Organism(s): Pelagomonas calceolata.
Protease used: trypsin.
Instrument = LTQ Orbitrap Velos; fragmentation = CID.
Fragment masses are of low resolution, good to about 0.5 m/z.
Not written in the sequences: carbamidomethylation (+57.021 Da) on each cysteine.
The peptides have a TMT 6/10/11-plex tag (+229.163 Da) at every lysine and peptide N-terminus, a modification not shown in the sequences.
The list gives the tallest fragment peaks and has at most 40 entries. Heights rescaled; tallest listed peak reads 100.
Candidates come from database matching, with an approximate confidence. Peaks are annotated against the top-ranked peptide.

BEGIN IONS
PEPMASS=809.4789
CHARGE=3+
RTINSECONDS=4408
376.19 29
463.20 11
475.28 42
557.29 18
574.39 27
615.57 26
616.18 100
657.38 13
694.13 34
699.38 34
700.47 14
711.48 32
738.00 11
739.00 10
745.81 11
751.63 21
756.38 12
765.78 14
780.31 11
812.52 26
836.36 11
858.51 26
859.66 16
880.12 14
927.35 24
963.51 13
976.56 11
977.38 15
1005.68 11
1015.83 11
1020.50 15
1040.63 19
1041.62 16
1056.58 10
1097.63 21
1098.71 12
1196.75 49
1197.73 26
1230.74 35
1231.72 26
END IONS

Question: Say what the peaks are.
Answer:
376.19	y1 +K
475.28	y2 +V
574.39	y3 +V
711.48	y4 +H
858.51	y5 +F
1005.68	y6 +F
1230.74	y8 +PQ
616.18	y8^2+
694.13	y10^2+ +GV
751.63	y11^2+ +D
557.29	b3 +LVD
699.38	b5 +AA
812.52	b6 +L
1040.63	b8 +LD
1097.63	b9 +G
1196.75	b10 +V
976.56	b16^2+
463.20	y10^3+ or b7^2+
700.47	b5 13C
859.66	y5 13C
1041.62	b8 13C
1098.71	b9 13C
1197.73	b10 13C
1231.72	y8 13C

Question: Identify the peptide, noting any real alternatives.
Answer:
1. LVDAALLDGVPQFFHVVK 99%

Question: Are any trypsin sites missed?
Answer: None were missed.